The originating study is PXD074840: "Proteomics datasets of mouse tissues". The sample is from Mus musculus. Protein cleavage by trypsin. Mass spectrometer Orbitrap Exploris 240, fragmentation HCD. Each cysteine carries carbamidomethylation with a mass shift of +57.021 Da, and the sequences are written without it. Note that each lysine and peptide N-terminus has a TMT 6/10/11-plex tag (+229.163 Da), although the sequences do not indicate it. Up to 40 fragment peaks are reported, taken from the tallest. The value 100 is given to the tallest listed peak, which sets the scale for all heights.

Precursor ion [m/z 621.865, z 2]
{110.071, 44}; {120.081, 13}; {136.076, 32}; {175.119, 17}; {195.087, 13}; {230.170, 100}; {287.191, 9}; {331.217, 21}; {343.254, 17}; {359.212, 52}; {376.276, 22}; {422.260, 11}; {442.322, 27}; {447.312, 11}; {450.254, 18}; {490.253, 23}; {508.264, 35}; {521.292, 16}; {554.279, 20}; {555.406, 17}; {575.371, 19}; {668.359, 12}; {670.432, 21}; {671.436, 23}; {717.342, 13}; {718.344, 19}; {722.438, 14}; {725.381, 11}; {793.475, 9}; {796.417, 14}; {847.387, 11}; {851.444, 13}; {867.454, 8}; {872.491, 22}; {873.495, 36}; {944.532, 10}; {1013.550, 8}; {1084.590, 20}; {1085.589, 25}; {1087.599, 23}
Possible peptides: {"GYAFGAAK": "almost certain, 99%"}
Mods: only the fixed ones
Formula: C53[13C]8H93N11[15N]2O14
Intensity explained: 38%
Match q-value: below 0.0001
Protein: Beta-ureidopropionase (Upb1, Q8VC97)
Species: Mus musculus
Observed mass: 1241.715 Da
Stretches of unproven order: none
Peaks accounted for: 230.170: tag ion, 136.076: Imm-Y, 376.276: y1, 575.371: y4, 450.254: b2, 521.292: b3, 722.438: y5, 796.417: b6, 120.081: Imm-F, 668.359: b4, 725.381: b5, 422.260: a2, 447.312: y2, 793.475: y6, 287.191: b1, 867.454: b7
Probably mixed in: IVLDSDAAEYGGHQR (3+), giving 175.119: y1, 442.322: b2, 554.279: y5, 555.406: b3, 670.432: b4, 717.342: y6, 872.491: b6